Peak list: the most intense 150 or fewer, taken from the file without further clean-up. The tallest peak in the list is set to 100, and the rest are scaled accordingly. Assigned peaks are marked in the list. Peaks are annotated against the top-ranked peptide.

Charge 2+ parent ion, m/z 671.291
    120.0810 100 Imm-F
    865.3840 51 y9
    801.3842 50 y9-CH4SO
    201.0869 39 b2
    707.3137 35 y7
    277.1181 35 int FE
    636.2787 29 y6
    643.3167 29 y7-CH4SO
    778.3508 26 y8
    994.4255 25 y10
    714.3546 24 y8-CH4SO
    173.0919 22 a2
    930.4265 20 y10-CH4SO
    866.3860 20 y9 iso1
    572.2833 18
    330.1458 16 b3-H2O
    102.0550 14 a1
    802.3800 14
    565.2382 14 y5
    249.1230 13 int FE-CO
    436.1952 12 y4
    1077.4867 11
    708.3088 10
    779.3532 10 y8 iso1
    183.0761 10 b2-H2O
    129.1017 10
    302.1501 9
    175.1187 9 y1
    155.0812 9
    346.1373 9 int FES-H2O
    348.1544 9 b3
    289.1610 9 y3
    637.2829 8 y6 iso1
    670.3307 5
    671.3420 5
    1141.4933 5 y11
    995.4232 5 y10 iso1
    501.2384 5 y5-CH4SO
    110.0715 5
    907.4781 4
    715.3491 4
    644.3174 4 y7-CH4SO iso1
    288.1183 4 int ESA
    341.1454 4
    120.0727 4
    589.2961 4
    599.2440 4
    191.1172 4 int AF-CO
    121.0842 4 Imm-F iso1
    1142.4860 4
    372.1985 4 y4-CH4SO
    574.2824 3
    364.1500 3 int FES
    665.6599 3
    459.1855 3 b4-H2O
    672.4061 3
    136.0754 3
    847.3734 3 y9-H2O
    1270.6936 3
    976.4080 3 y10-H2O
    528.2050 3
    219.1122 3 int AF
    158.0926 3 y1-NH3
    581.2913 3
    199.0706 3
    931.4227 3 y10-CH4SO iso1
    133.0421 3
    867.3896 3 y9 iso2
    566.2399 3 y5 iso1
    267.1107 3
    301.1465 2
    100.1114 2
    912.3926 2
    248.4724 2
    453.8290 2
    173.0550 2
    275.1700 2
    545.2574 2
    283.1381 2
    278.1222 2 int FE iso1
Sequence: EAFESAAAEM[+15.9949]GGR - very high
Chemical formula: C54H84N16O22S; Intensity explained: 80%; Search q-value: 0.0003; Neutral mass: 1340.567 Da; Residues whose order the peaks leave open: E1-A2

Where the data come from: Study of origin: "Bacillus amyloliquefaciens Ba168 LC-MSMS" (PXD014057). The sample was prepared from Bacillus amyloliquefaciens. Protease: trypsin. The mass spectrometer was Q Exactive.